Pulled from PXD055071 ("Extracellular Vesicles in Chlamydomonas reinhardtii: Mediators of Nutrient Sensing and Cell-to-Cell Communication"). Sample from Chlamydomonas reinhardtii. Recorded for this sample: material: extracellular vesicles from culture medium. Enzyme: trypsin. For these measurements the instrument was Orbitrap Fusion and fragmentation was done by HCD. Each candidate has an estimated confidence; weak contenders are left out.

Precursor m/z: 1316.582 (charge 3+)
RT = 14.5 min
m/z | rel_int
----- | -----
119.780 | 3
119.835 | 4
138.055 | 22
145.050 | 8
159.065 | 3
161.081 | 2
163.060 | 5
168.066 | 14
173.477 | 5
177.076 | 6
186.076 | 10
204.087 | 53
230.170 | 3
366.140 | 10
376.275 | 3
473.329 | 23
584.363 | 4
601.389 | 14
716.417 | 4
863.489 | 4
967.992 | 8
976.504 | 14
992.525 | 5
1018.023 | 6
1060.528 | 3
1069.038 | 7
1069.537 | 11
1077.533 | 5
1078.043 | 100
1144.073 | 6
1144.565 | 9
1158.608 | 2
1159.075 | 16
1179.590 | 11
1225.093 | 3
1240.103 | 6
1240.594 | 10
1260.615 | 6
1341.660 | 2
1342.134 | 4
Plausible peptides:
* (tmt)-AQNC(cam)TGVEFDQPK(tmt) plus an N-glycan near 1996 Da; its composition is open (confidence 90%)
Neutral mass: 3946.724 Da
Annotation: y1 at 376.275, y2 at 473.329, y3 at 601.389, y4 at 716.417, y5 at 863.489, y6 at 992.525, y3-NH3 at 584.363, ox HexNAc fragment at 138.055, ox HexNAc-2H2O at 168.066, ox HexNAc-H2O at 186.076, ox HexNAc at 204.087, ox HexHexNAc at 366.140, Y0++ at 976.504, Y1++ at 1078.043, Y2++ at 1179.590, Y3++ at 1260.615, tag ion at 230.170